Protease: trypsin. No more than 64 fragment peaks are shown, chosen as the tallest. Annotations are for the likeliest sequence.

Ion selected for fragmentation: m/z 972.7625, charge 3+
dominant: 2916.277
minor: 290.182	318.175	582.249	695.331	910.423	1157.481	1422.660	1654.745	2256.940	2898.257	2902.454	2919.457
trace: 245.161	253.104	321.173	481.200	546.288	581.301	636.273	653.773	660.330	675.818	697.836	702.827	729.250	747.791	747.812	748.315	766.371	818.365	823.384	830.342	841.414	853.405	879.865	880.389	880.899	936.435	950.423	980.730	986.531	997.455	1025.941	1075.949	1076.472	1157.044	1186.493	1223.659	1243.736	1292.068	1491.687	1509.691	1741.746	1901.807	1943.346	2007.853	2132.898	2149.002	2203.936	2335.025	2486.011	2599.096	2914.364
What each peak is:
321.173	y3+ +SSK
481.200	y4+ +C(cam)
582.249	y5+ +T
695.331	y6+ +I
766.371	y7+ +A
853.405	y8+ +S
910.423	y9+ +G
997.455	y10+ +S
1157.481	y11+ +C(cam)
747.812	y14++ +SYS
879.865	y16++ +TY
2256.940	y20+
2486.011	y22+ +DN
2599.096	y23+ +L
318.175	b2+ +(cam)-FL
546.288	b4+ +LD
660.330	b5+ +N
1422.660	b11+
1509.691	b12+ +S
880.389	b14++ +YS
1075.949	b18++
2335.025	b20+ +AI
702.827	b11-H2O++
1491.687	b12-H2O+
1654.745	b13-H2O+
1741.746	b14-H2O+
1901.807	b15-H2O+
2132.898	b18-H2O+
2203.936	b19-H2O+
290.182	a2+
2916.277	prec+
Top hit: (cam)-FLLDNPYTHTYSYSC(cam)SGSAITC(cam)SSK
Confidence in the match: likely